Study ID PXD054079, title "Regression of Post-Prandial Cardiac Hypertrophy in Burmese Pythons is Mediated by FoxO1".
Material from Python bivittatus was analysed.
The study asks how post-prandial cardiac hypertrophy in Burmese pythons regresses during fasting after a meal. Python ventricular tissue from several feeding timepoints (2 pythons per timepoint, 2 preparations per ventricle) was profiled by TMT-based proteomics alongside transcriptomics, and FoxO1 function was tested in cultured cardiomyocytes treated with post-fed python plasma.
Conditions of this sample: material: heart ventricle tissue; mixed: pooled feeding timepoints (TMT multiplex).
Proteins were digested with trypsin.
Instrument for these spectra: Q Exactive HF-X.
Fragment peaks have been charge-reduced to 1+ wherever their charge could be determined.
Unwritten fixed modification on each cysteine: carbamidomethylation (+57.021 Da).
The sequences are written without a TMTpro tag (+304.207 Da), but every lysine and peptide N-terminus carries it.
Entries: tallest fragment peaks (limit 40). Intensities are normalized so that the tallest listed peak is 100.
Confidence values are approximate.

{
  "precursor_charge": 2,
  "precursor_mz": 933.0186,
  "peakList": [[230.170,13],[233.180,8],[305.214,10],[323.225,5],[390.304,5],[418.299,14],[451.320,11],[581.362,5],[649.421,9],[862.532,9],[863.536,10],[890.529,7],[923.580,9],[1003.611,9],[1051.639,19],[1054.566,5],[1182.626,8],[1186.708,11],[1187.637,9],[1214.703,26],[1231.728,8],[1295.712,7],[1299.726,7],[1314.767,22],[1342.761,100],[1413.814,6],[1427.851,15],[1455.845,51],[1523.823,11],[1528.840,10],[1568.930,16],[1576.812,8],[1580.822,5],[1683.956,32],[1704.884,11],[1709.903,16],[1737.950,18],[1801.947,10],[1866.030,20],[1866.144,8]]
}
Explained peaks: 923.580 (b3); 1051.639 (b4); 1214.703 (b5); 1342.761 (b6); 1455.845 (b7); 1568.930 (b8); 1683.956 (b9); 1186.708 (a5); 1314.767 (a6); 1427.851 (a7); 305.214 (intact tag)
Likeliest peptide: GKEQYQLLDY
Estimated confidence: 0.99
Next best: none close
Mods: only the fixed ones; Molecular formula: C73[13C]14H135N15[15N]4O25; Calculated monoisotopic mass: 1864.0228 Da; Share of listed intensity explained: 53%; Bond coverage: 7 of 9; From protein: Kinectin isoform X1 (KTN1, A0A9F2NVD8); Position in protein: 1304-1313; Taxon: Python bivittatus; Observed mass: 1864.023 Da